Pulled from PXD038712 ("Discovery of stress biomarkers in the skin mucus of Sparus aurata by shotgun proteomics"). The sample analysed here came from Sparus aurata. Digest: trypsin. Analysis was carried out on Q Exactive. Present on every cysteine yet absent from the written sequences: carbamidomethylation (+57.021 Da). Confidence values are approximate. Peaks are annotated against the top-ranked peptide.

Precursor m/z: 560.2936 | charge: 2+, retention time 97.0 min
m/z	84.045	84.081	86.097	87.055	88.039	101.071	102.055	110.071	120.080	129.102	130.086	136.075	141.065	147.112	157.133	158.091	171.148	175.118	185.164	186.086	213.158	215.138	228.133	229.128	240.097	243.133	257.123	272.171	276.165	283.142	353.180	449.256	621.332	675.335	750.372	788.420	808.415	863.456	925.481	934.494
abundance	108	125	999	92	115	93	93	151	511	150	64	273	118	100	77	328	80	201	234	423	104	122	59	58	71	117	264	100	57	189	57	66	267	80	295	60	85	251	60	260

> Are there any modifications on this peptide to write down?
No modifications to list.

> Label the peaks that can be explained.
84.045 = E-18 immonium, 86.097 = L/I immonium, 87.055 = a1, 102.055 = E immonium, 120.080 = F immonium, 158.091 = a2, 175.118 = y1, 186.086 = b2, 215.138 = int. LE-28, 229.128 = a3, 240.097 = b3-17, 243.133 = int. LE, 257.123 = b3, 353.180 = b4-17, 621.332 = y5, 750.372 = y6, 863.456 = y7, 934.494 = y8

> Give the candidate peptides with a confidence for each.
{"NAALEGLFER": "near certain"}